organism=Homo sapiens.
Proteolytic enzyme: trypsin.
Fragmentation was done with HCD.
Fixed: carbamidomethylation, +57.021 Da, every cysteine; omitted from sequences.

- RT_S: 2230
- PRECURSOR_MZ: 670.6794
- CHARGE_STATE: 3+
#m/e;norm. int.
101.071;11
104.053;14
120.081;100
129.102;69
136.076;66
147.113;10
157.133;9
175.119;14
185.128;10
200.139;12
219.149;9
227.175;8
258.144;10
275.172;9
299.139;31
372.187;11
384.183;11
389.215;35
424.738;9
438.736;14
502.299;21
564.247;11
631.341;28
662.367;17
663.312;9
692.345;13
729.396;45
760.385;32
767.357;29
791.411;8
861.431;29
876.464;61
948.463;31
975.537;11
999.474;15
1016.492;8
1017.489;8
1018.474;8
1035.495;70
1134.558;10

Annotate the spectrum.
147.113	y1
275.172	y2
389.215	y3
502.299	y4
631.341	y5
760.385	y6
861.431	y7
948.463	y8
1035.495	y9
1134.558	y10
185.128	b2
729.396	b7
876.464	b8
438.736	b8(2+)
975.537	b9
129.102	y1-18
258.144	y2-17
372.187	y3-17
1017.489	y9-18
1018.474	y9-17
157.133	a2
200.139	internal-AK
564.247	internal-PSTMF
663.312	internal-PSTMFV
101.071	immonium Q
104.053	immonium M
120.081	immonium F

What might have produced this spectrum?
LAKPSTMFVSSTEELNQK, 0.99

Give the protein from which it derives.
Serine-rich coiled-coil domain-containing protein 2 (CCSER2, Q9H7U1), residues 124 to 141.

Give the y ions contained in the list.
y1, y2, y3, y4, y5, y6, y7, y8, y9 and y10.